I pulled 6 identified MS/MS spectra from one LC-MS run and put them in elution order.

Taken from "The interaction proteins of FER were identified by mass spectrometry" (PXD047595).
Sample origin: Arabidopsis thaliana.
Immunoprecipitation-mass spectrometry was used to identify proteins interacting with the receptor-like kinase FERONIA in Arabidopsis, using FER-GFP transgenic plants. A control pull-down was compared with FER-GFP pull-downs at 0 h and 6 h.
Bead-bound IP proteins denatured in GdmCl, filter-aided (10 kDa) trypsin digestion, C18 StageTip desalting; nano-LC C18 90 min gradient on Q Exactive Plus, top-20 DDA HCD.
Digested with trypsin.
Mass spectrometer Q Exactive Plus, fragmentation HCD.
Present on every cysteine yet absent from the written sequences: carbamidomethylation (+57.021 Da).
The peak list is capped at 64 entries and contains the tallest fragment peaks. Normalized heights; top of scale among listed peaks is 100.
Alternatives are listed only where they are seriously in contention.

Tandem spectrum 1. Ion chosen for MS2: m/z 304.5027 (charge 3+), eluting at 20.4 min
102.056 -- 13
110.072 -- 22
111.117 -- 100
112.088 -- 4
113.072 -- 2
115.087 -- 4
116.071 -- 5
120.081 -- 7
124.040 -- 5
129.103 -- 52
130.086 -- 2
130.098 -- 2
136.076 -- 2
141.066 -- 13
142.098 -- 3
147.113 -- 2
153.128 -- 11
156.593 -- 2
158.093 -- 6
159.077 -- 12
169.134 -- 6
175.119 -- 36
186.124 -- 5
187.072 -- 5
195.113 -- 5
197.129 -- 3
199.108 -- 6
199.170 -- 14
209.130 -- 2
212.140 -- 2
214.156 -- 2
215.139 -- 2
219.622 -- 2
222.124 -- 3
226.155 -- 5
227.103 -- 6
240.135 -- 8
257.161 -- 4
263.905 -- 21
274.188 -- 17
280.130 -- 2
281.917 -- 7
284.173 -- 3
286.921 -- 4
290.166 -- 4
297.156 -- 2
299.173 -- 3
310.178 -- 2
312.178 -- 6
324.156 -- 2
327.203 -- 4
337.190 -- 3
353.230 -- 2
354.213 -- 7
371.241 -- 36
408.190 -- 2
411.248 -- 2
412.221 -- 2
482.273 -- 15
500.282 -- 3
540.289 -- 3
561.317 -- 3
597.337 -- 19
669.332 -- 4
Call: GEKPEPVR
Certainty: 99%
Interpreted peaks:
175.119: y1
274.188: y2
371.241: y3
186.124: y3++
500.282: y4
597.337: y5
299.173: y5++
187.072: b2
412.221: b4
158.093: y1-NH3
257.161: y2-NH3
353.230: y3-H2O
354.213: y3-NH3
482.273: y4-H2O
290.166: y5-H2O++
297.156: b3-H2O
159.077: a2
324.156: PEP internal
102.056: immonium E
112.088: immonium R-NH3

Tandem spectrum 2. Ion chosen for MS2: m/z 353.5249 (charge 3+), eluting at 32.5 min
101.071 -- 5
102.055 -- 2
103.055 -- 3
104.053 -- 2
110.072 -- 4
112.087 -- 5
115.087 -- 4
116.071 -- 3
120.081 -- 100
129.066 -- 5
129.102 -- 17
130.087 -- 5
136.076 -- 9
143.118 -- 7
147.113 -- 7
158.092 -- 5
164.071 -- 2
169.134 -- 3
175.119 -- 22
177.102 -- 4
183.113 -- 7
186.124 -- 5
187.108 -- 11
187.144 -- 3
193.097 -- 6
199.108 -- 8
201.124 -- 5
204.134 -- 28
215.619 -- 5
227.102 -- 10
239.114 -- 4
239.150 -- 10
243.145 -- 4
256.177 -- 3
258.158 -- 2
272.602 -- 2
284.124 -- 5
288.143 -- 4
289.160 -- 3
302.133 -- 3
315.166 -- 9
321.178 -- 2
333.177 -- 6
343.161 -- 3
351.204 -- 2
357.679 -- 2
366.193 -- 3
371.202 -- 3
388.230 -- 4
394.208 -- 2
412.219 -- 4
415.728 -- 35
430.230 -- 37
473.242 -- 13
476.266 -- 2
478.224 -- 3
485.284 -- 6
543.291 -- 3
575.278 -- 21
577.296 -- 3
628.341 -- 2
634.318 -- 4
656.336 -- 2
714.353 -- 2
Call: LDVRPSSER
Certainty: 99%
Interpreted peaks:
175.119: y1
478.224: y4
575.278: y5
288.143: y5++
366.193: y6++
415.728: y7++
473.242: y8++
158.092: y1-NH3
714.353: y6-NH3
357.679: y6-NH3++
201.124: a2
371.202: DVR internal
102.055: immonium E
112.087: immonium R-NH3

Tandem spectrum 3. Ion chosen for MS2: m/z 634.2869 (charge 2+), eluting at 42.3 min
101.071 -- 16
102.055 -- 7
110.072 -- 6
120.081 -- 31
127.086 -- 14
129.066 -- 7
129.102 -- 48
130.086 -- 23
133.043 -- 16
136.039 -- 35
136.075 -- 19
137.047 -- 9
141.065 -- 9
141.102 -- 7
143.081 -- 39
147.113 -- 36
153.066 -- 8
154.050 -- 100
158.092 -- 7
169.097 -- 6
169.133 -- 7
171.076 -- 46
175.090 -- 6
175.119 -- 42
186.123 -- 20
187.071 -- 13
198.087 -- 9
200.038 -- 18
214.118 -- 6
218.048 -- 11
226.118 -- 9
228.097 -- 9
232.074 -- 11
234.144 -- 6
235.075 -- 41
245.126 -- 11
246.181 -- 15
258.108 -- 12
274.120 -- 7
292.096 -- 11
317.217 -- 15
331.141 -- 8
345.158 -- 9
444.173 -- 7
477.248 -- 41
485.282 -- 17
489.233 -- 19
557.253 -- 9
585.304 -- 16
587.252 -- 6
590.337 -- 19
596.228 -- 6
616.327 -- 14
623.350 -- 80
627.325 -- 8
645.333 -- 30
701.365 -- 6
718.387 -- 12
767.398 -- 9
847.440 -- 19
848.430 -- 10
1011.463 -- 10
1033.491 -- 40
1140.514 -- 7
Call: SM(ox)GEEQICAVK
Certainty: 99%
Interpreted peaks:
147.113: y1
246.181: y2
317.217: y3
477.248: y4
590.337: y5
718.387: y6
847.440: y7
1033.491: y9
235.075: b2
292.096: b3
129.102: y1-H2O
130.086: y1-NH3
701.365: y6-NH3
171.076: b2-CH4SO
228.097: b3-CH4SO
331.141: CAV internal
345.158: ICA internal
444.173: GEEQ internal
101.071: immonium Q
102.055: immonium E
133.043: immonium C(cam)

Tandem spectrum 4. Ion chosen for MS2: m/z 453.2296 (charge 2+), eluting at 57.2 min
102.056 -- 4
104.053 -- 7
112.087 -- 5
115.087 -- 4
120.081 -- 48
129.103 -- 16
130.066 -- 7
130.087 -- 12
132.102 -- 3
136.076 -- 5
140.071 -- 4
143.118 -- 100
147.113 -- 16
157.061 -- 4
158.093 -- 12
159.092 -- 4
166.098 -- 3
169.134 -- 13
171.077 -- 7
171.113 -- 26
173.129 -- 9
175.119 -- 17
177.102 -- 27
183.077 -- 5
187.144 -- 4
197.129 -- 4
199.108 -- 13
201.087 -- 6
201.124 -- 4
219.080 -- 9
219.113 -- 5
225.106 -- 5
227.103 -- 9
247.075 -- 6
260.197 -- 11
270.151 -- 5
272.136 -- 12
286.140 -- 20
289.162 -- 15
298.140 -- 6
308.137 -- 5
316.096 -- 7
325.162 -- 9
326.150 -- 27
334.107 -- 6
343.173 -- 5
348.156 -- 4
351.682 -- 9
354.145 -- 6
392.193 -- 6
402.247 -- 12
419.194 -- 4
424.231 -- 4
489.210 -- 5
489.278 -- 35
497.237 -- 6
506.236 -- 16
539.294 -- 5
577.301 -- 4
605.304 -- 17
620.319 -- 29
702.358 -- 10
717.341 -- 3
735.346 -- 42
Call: GIDMSIGGR
Certainty: 99%
Interpreted peaks:
175.119: y1
289.162: y3
402.247: y4
489.278: y5
620.319: y6
735.346: y7
171.113: b2
286.140: b3
158.093: y1-NH3
272.136: y3-NH3
717.341: y7-H2O
143.118: a2
173.129: SI-CO internal
201.124: SI internal
219.080: MS internal
247.075: DM internal
316.096: DMS-H2O internal
334.107: DMS internal
104.053: immonium M
112.087: immonium R-NH3

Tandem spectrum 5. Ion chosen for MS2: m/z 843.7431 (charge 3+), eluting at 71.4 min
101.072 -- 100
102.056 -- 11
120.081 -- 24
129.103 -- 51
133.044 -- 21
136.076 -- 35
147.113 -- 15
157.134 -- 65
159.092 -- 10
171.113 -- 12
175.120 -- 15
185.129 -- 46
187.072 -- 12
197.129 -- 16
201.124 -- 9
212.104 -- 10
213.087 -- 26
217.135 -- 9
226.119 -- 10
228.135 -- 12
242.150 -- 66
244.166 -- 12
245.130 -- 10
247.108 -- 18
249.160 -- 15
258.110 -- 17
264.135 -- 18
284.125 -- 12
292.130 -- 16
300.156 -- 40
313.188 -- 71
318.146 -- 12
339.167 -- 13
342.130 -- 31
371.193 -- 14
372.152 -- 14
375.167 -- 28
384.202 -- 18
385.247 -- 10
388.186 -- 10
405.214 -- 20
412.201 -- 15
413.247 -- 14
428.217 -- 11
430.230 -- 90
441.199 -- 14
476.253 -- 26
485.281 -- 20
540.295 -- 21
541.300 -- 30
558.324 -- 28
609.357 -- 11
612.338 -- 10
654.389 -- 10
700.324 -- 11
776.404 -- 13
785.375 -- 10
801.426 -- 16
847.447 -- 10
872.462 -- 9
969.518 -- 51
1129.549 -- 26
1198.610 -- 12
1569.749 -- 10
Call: ALQYIQENPDEVCPAGWKPGEK
Certainty: 99%
Interpreted peaks:
147.113: y1
430.230: y4
558.324: y5
801.426: y7
872.462: y8
969.518: y9
1129.549: y10
1569.749: y14
785.375: y14++
185.129: b2
313.188: b3
476.253: b4
129.103: y1-H2O
541.300: y5-NH3
157.134: a2
226.119: PAG internal
284.125: PGE internal
342.130: PDE internal
371.193: IQE internal
372.152: QEN internal
405.214: LQY internal
412.201: PAGW internal
441.199: PDEV internal
540.295: PAGWK internal
101.072: immonium Q
102.056: immonium E
133.044: immonium C(cam)
136.076: immonium Y
159.092: immonium W

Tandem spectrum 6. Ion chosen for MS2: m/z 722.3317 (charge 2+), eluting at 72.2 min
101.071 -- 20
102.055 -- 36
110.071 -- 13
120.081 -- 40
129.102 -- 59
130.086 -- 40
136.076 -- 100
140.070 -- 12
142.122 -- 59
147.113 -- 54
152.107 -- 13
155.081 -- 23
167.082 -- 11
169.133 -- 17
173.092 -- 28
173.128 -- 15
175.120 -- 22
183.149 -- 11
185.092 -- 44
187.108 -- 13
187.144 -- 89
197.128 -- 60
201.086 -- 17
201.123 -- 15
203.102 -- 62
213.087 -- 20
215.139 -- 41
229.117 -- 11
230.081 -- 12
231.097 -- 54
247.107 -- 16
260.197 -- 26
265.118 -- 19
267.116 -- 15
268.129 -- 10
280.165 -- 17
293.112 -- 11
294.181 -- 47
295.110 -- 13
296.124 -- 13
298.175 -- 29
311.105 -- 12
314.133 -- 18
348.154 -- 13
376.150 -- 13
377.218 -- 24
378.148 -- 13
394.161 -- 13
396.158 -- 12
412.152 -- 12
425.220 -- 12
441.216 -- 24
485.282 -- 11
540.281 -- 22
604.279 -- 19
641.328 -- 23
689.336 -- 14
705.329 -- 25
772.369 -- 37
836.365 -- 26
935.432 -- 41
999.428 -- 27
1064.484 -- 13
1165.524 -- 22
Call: ITTEYMTYM(ox)FK
Certainty: 95%
Interpreted peaks:
147.113: y1
294.181: y2
441.216: y3
604.279: y4
705.329: y5
836.365: y6
999.428: y7
215.139: b2
129.102: y1-H2O
130.086: y1-NH3
377.218: y3-CH4SO
540.281: y4-CH4SO
641.328: y5-CH4SO
772.369: y6-CH4SO
935.432: y7-CH4SO
1165.524: y9-CH4SO
197.128: b2-H2O
298.175: b3-H2O
187.144: a2
376.150: TEY-H2O internal
378.148: YMT-H2O internal
394.161: TEY internal
396.158: YMT internal
412.152: TYM(ox) internal
102.055: immonium E
120.081: immonium F
136.076: immonium Y